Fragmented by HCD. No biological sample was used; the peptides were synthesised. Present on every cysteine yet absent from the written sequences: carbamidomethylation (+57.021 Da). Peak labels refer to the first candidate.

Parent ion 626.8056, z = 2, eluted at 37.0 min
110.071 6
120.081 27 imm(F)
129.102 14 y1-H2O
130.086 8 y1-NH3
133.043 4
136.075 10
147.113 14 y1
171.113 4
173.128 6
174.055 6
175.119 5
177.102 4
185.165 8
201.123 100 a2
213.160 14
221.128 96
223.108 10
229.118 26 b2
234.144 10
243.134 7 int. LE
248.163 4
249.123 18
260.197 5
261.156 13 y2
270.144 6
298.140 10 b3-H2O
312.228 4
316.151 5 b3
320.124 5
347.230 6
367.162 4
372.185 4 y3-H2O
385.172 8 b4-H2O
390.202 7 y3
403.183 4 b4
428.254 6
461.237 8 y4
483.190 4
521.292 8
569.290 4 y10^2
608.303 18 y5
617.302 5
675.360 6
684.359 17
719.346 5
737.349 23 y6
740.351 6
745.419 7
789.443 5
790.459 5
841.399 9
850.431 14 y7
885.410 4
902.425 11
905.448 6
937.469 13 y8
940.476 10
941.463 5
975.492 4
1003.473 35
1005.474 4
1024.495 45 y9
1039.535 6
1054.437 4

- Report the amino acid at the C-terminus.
  K = lysine.

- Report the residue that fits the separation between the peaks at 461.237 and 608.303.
  Gap of 147.066 observed, consistent with residue mass 147.068 for phenylalanine (F).

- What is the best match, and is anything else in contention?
  DISSLEFAENK
Probability correct: 0.99

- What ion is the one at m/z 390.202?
  Identity of m/z 390.202: y3 - the last 3 residues (ENK), charge 1+.

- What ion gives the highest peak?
  The ion observed at m/z 201.123 is a2. It represents the first 2 residues (DI), charge 1+, minus CO.

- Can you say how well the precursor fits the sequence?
  theoretical_mz=626.8064; error=-1.3 ppm.